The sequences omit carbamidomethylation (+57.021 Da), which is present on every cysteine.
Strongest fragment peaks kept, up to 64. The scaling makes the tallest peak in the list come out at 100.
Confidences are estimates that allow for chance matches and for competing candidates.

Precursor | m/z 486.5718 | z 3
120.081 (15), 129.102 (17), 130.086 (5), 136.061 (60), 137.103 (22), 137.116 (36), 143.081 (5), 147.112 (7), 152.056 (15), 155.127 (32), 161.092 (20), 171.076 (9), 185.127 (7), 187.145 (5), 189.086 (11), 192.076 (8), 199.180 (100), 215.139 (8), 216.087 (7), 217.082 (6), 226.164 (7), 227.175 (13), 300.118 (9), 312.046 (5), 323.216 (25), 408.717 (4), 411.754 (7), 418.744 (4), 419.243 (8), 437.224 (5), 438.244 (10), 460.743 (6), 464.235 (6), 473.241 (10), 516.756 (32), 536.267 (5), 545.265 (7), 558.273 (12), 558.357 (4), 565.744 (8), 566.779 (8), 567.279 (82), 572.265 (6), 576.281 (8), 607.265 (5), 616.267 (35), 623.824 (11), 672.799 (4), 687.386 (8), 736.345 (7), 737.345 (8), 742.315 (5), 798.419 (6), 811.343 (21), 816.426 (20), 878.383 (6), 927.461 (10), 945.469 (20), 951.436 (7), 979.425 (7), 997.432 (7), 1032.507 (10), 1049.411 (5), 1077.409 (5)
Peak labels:
y1 +K[+8.0142] 155.127
y2 +A 226.164
y3 +P 323.216
y9(2+) 565.744
y10(2+) +T 616.267
b2 +LI 227.175
y1-H2O 137.116
y6-H3PO4 687.386
y7-H3PO4 816.426
y7-H3PO4(2+) 408.717
y8-H3PO4 945.469
y8-H3PO4(2+) 473.241
y9-H3PO4 1032.507
y9-H3PO4(2+) 516.756
y10-H3PO4(2+) 567.279
y10-H2O(2+) 607.265
y11-H3PO4(2+) 623.824
a2 199.180
internal TS-CO 161.092
internal TS-H2O 171.076
internal IT-CO 187.145
internal TS 189.086
internal IT 215.139
internal SE 217.082
Potential peptides:
1) LITSEEER[+10.0083]S[+79.9663]PAK[+8.0142] | very strong
Theoretical neutral mass: 1456.6930 Da | Backbone bonds with an ion: 5 of 11 | Source protein: TP53-binding protein 1 (TP53BP1, Q12888) | Protein positions: 1670-1681 | Species: Homo sapiens

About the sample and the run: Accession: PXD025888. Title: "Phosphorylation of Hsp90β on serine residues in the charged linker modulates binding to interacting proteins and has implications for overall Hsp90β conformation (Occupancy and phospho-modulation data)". Material from Homo sapiens was analysed. The data come from Orbitrap Fusion.